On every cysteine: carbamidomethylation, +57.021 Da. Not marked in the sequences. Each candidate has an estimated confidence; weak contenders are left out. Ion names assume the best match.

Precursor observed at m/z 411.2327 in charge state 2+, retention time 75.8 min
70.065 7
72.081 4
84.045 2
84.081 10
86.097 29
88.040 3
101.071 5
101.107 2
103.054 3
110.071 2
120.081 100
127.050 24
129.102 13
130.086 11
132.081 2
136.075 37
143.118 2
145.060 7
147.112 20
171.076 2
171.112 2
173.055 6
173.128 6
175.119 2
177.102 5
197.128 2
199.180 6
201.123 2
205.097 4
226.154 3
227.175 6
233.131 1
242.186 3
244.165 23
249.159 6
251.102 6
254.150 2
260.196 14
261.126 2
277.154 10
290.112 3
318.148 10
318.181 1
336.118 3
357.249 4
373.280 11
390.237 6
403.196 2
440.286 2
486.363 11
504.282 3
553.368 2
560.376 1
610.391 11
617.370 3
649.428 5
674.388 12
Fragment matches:
120.081,immonium F
86.097,immonium L/I
244.165,y2
147.112,y1
129.102,y1-H2O
674.388,y6
610.391,y6-CH4SO
130.086,y1-NH3
318.148,int. GLM[Oxidation]
84.081,immonium K-NH3
70.065,immonium P
177.102,a2
205.097,b2
357.249,y3
617.370,y5
226.154,y2-H2O
504.282,y4
261.126,int. LM[Oxidation]
553.368,y5-CH4SO
143.118,int. GL-CO
171.112,int. GL
101.107,immonium K
440.286,y4-CH4SO
318.181,b3
233.131,int. LM[Oxidation]-CO
Possible identities:
1. FGLM[Oxidation]LPK 99%
Monoisotopic mass: 820.4517 Da; Order not fixed by the main ion series: none
Probably mixed in: GDYLLLK/2 at m/z 411.24, with b2 173.055, y2 260.196, b3 336.118, y3 373.280, y4 486.363, y5 649.428

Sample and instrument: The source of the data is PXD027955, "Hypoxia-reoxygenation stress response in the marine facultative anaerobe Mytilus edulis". Organism of origin: Mytilus edulis. Experimental condition: material: digestive gland mitochondria; extract: phosphoprotein enrichment; treatment: normoxic control. Cleavage enzyme: trypsin. Instrument = Q Exactive.